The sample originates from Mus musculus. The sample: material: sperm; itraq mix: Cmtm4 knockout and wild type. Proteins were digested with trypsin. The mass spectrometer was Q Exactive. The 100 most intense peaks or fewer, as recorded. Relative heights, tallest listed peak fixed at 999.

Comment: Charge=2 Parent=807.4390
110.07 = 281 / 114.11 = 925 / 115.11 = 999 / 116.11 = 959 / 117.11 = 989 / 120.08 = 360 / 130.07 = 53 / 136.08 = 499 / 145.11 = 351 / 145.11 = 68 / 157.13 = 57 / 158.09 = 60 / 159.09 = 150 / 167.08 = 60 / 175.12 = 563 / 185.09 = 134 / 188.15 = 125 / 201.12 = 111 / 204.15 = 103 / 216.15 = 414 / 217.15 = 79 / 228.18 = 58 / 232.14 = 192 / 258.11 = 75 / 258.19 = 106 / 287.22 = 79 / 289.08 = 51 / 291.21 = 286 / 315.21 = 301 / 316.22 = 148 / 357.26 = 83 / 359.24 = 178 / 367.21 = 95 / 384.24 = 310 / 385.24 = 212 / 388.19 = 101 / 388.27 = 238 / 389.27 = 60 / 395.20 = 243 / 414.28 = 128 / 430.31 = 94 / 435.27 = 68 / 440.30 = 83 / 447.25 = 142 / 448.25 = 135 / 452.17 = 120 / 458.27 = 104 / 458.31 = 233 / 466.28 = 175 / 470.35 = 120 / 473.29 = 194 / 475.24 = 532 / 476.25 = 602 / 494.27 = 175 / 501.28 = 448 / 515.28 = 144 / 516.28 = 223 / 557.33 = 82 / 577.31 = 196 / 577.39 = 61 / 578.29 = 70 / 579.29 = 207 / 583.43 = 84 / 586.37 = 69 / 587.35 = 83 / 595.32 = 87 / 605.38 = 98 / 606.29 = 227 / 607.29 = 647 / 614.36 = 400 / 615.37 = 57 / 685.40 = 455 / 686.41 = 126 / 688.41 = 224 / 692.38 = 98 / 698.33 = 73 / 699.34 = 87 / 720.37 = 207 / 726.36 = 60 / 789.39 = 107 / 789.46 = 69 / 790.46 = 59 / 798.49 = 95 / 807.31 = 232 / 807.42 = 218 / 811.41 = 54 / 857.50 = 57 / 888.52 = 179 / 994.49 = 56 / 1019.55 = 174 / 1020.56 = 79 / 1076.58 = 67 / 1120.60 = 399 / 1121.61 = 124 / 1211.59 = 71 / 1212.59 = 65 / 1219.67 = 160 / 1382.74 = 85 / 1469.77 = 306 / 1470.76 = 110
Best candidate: (itraq4)-SYVTMVTTALIDR, probability 99%
Mods: an iTRAQ 4-plex tag on the N-terminus; Calculated monoisotopic mass: 1612.8616 Da; Error: +1.1 ppm
Matched peaks: 114.11 -> reporter ion | 115.11 -> reporter ion | 116.11 -> reporter ion | 117.11 -> reporter ion | 136.08 -> imm(Y) | 145.11 -> cleaved tag | 158.09 -> y1-NH3+ | 175.12 -> y1+ | 204.15 -> a1+ | 232.14 -> b1+ | 367.21 -> a2+ | 395.20 -> b2+ | 466.28 -> a3+ | 494.27 -> b3+ | 501.28 -> y9-H2O++ | 577.31 -> b4-H2O+ | 587.35 -> y5+ | 595.32 -> b4+ | 726.36 -> b5+ | 789.46 -> y7+ | 790.46 -> y7+ M+1 | 888.52 -> y8+ | 1019.55 -> y9+ | 1020.56 -> y9+ M+1 | 1120.60 -> y10+ | 1121.61 -> y10+ M+1 | 1219.67 -> y11+ | 1382.74 -> y12+